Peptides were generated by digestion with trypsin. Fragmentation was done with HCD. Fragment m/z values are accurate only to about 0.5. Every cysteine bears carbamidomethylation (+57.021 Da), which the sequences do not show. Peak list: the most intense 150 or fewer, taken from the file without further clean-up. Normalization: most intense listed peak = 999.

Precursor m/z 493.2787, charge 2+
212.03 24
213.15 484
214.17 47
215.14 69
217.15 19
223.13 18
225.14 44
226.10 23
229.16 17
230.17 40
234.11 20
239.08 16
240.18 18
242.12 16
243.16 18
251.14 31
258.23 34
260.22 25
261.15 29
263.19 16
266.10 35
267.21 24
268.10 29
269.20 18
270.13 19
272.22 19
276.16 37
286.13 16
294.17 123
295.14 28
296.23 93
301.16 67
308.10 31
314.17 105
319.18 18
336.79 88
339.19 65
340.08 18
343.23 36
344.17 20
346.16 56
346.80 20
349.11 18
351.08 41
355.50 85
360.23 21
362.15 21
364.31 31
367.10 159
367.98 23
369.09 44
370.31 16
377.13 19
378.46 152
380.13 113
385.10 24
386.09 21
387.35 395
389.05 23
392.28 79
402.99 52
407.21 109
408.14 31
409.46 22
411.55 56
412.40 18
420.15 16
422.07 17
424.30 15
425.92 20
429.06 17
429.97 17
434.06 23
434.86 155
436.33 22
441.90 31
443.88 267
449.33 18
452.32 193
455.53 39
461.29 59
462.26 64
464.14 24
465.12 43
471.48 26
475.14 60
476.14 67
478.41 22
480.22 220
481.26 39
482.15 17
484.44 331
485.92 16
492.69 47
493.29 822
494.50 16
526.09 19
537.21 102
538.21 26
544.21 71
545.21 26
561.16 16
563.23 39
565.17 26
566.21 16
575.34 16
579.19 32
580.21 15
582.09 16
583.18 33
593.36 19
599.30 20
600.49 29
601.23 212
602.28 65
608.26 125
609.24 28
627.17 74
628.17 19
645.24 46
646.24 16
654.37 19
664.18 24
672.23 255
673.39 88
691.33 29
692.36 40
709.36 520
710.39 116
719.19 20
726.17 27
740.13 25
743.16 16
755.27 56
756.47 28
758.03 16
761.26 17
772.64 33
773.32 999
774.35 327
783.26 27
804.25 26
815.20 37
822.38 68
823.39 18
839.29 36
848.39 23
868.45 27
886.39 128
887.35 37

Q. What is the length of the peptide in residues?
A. A total of 9 residues.

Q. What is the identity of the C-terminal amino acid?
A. Lysine, i.e. K.

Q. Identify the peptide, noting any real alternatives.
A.
  VLTAGHIM(ox)K, 99%

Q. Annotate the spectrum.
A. y7 773.32 | b2 213.15 | y7^2 387.35 | precursor-18^2 484.44 | y7 iso1 774.35 | y8^2 443.88 | y6 672.23 | y5 601.23 | b4-18 367.10 | y8-18^2 434.86 | y8 886.39 | y2 294.17 | y3 407.21 | b3 314.17 | b3-18 296.23 | y6 iso1 673.39 | y6^2 336.79 | y4 544.21 | y5 iso1 602.28 | b7 692.36 | y8 iso1 887.35 | b6 579.19 | y3 iso1 408.14 | y8-18 868.45 | y4 iso1 545.21 | b4 385.10 | b4-18 iso1 367.98 | b6 iso1 580.21

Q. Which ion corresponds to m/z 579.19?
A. For m/z 579.19, the assignment is b6: the first 6 residues (VLTAGH), charge 1+.

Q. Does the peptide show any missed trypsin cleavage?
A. No.

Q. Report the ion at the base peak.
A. Assignment for m/z 773.32: y7, i.e. the last 7 residues (TAGHIMK), charge 1+.